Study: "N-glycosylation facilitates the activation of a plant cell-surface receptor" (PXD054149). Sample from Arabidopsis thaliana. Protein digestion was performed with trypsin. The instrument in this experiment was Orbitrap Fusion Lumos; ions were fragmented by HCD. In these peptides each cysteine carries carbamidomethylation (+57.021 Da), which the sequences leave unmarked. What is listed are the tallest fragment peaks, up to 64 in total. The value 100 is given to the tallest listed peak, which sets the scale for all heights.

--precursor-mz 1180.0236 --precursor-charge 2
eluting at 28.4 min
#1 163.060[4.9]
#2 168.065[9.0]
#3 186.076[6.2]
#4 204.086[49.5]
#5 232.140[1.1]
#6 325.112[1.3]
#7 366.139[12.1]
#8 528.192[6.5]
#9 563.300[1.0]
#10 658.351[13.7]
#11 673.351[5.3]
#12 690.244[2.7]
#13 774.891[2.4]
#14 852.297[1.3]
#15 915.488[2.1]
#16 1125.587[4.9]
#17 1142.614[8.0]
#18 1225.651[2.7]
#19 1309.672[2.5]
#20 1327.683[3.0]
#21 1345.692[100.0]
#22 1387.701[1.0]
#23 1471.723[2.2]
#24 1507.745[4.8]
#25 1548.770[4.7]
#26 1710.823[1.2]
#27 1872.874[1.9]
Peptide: LN(HexNAc2Hex5)GSIPSEIGR
Probability correct: 90%
Mods: an N-glycan of composition HexNAc2Hex5 on N2
Molecular formula: C94H159N17O52
Theoretical neutral mass: 2358.0320 Da
Mass error: +0.3 ppm
Backbone bonds with an ion: 3 of 10
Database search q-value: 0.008
Stretches of unproven order: L1-N2, G3-I5, P6-I9, G10-R11
Marked peaks:
1345.692 → Y1
204.086 → HexNAc oxonium
658.351 → y6
366.139 → HexHexNAc oxonium
168.065 → HexNAc-2H2O oxonium
1142.614 → Y0
528.192 → Hex2HexNAc oxonium
186.076 → HexNAc-H2O oxonium
673.351 → Y1 2+
1548.770 → Y2
774.891 → Y2 2+
915.488 → y9
1872.874 → Y4
1710.823 → Y3
232.140 → y2